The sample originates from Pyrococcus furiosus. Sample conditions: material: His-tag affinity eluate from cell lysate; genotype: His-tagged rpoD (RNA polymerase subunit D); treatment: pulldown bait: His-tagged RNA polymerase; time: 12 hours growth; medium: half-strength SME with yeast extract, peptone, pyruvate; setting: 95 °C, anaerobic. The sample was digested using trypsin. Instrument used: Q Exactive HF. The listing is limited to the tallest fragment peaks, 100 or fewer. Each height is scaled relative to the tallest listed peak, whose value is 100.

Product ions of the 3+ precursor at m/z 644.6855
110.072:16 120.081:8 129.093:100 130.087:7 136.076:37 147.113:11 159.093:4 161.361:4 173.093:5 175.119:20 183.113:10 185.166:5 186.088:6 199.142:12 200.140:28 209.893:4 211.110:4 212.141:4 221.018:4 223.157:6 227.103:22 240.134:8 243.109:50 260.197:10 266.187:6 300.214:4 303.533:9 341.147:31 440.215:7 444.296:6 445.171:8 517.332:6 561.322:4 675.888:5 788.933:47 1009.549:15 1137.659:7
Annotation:
y1: 147.113
y2: 260.197
y4: 517.332
y8: 1009.549
y9: 1137.659
y11^2: 675.888
y13^2: 788.933
b3: 243.109
y1-17: 130.087
internal PEN: 341.147
internal PENV: 440.215
Imm-Y: 136.076
Assignment: GANLPENVKSELYEKLK, 0.99
Modifications: none | Formula: C86H142N22O28 | Monoisotopic mass: 1931.0364 Da | Share of listed intensity explained: 43% | From protein: DNA-directed RNA polymerase subunit Rpo1C (rpo1C, Q8U0M5) | Protein's organism: Pyrococcus furiosus | Measured neutral mass: 1931.035 Da | Stretches of unproven order: G1-N3, P5-E6, N7-V8, S10-Y13, E14-K15